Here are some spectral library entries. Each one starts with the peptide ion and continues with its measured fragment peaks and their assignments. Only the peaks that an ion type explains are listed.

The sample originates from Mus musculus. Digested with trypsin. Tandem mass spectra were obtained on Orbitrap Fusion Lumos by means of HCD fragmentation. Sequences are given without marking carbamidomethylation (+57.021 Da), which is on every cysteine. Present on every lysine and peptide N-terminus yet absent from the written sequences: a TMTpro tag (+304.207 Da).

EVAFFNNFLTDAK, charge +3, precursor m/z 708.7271
[1127.586,14] [b(7) iso1] [1126.587,13] [b(7)] [1012.541,16] [b(6)] [898.500,31] [b(5)] [851.516,24] [y(5)]
[833.504,5] [y(5)-H2O] [751.431,100] [b(4)] [738.432,57] [y(4)] [723.437,8] [a(4)] [720.422,5] [y(4)-H2O]
[637.385,35] [y(3)] [604.363,74] [b(3)] [533.326,25] [b(2)] [522.357,50] [y(2)] [451.320,45] [y(1)]
[434.257,17] [b(1)] [409.188,5] [internal-FFN] [376.161,10] [internal-FNN] [305.215,8] [whole tag] [262.119,18] [internal-FN]
[234.124,6] [internal-FN-CO] [229.093,10] [internal-NN] [120.081,87] [immonium F]
How sure: secure